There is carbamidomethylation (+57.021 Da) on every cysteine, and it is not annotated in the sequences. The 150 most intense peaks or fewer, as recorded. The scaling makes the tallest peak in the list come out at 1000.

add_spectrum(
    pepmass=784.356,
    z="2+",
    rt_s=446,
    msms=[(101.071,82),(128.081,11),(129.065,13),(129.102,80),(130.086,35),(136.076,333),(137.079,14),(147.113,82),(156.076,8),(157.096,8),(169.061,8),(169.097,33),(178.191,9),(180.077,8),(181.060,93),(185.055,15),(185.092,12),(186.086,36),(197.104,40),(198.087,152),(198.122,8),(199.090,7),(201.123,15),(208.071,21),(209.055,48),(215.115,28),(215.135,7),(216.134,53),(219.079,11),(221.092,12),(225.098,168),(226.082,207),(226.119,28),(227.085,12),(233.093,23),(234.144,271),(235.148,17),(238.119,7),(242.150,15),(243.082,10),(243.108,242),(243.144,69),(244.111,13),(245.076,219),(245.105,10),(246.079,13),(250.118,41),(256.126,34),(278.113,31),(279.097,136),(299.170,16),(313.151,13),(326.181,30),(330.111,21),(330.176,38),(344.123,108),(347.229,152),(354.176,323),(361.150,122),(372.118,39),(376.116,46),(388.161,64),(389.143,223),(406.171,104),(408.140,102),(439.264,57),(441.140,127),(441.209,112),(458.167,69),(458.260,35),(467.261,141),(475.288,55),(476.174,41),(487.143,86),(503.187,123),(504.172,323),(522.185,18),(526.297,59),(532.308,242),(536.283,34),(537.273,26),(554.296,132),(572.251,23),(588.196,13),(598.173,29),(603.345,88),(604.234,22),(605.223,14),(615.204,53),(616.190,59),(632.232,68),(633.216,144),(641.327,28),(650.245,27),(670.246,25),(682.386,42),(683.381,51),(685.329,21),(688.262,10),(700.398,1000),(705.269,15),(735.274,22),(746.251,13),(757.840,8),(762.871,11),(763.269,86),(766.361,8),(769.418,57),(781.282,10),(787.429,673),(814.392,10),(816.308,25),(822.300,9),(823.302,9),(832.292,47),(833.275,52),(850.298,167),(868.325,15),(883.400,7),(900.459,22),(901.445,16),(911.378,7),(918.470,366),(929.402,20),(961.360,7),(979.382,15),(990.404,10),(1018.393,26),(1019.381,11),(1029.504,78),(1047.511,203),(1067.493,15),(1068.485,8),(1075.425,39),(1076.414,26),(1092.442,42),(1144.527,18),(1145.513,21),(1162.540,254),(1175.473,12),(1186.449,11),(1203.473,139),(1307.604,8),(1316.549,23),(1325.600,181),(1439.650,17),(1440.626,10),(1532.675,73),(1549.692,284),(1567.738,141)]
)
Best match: QNYDEMSPAGQISK
Est. probability: 99%
PTMs: none
Explained intensity: 74%
Order taken from the database: none
What each peak is: 101.071 is a1, 129.065 is int(AG), 129.102 is y1-H2O, 130.086 is y1-NH3, 136.076 is immonium Y, 137.079 is immonium Y isotope, 147.113 is y1, 157.096 is int(SP-CO), 169.097 is int(PA), 185.092 is int(SP), 186.086 is int(GQ), 201.123 is int(IS), 215.115 is a2, 216.134 is y2-H2O, 219.079 is int(MS), 225.098 is b2-H2O, 226.082 is b2-NH3, 226.119 is int(PAG), 227.085 is b2-NH3 isotope, 234.144 is y2, 235.148 is y2 isotope, 242.150 is int(QI), 243.108 is b2, 244.111 is b2 isotope, 245.076 is int(DE), 246.079 is int(DE) isotope, 250.118 is int(NY-CO), 278.113 is int(NY), 279.097 is int(YD), 299.170 is int(GQI), 313.151 is int(SPAG), 347.229 is y3, 354.176 is int(PAGQ), 376.116 is int(DEM), 388.161 is b3-H2O, 389.143 is b3-NH3, 406.171 is b3, 408.140 is int(YDE), 458.260 is y4-NH3, 467.261 is int(PAGQI), 475.288 is y4, 503.187 is b4-H2O, 504.172 is b4-NH3, 522.185 is int(NYDE), 532.308 is y5, 554.296 is int(PAGQIS), 603.345 is y6, 632.232 is b5-H2O, 633.216 is b5-NH3, 650.245 is b5, 682.386 is y7-H2O, 700.398 is y7, 763.269 is b6-H2O, 769.418 is y8-H2O, 781.282 is b6, 787.429 is y8, 850.298 is b7-H2O, 900.459 is y9-H2O, 901.445 is y9-NH3, 918.470 is y9, 1018.393 is b9-H2O, 1019.381 is b9-NH3, 1029.504 is y10-H2O, 1047.511 is y10, 1144.527 is y11-H2O, 1145.513 is y11-NH3, 1162.540 is y11, 1203.473 is b11-H2O, 1316.549 is b12-H2O, 1325.600 is y12, 1439.650 is y13

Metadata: Protease used: trypsin. What were the spectra measured on? Orbitrap Fusion Lumos.